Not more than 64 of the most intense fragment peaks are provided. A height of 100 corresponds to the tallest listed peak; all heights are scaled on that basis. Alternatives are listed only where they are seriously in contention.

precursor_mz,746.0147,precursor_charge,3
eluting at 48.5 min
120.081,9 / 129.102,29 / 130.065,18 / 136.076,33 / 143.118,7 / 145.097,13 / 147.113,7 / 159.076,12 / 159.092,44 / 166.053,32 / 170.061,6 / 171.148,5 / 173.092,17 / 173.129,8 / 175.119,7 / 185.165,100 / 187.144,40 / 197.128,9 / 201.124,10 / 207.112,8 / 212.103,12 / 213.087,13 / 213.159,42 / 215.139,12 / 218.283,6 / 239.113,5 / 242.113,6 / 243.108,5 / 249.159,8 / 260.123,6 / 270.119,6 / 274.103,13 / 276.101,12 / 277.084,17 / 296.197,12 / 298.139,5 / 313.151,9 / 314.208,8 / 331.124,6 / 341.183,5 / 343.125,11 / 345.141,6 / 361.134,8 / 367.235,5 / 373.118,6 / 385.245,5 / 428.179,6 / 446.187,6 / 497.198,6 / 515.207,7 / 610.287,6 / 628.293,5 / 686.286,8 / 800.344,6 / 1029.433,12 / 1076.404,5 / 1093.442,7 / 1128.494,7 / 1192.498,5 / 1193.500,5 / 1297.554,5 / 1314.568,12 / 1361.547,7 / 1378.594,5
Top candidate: VITASADSIWVNDRDANNQM(+15.99)
Confidence: 0.90
Formula: C92H146N28O35S | Cleavages seen: 7 of 19 | Observed mass: 2235.022 Da | Peptide ends: one end was not made by the enzyme | Order taken from the database: V1-I2, S5-I9, N12-Q19
Fragment matches:
120.081,9 = none / 129.102,29 = none / 130.065,18 = none / 136.076,33 = none / 143.118,7 = none / 145.097,13 = none / 147.113,7 = none / 159.076,12 = none / 159.092,44 = W immonium / 166.053,32 = y1 / 170.061,6 = none / 171.148,5 = none / 173.092,17 = none / 173.129,8 = none / 175.119,7 = none / 185.165,100 = a2 / 187.144,40 = none / 197.128,9 = none / 201.124,10 = none / 207.112,8 = none / 212.103,12 = none / 213.087,13 = none / 213.159,42 = b2 / 215.139,12 = none / 218.283,6 = none / 239.113,5 = none / 242.113,6 = int. TAS-H2O / 243.108,5 = none / 249.159,8 = none / 260.123,6 = int. TAS / 270.119,6 = none / 274.103,13 = int. SAD / 276.101,12 = y2-H2O / 277.084,17 = y2-NH3 / 296.197,12 = b3-H2O / 298.139,5 = none / 313.151,9 = none / 314.208,8 = b3 / 331.124,6 = none / 341.183,5 = none / 343.125,11 = none / 345.141,6 = int. ASAD / 361.134,8 = int. SADS / 367.235,5 = b4-H2O / 373.118,6 = none / 385.245,5 = b4 / 428.179,6 = none / 446.187,6 = none / 497.198,6 = none / 515.207,7 = none / 610.287,6 = none / 628.293,5 = none / 686.286,8 = none / 800.344,6 = none / 1029.433,12 = y9-CH4SO / 1076.404,5 = y9-NH3 / 1093.442,7 = y9 / 1128.494,7 = none / 1192.498,5 = y10 / 1193.500,5 = y10 iso1 / 1297.554,5 = none / 1314.568,12 = none / 1361.547,7 = y11-NH3 / 1378.594,5 = y11

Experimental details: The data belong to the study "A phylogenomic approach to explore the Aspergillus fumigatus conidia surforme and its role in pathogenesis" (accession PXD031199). Recorded for this sample: material: conidial surface peptides (trypsin shaving); medium: potato dextrose agar. For digestion, trypsin was used. Instrument | Q Exactive HF.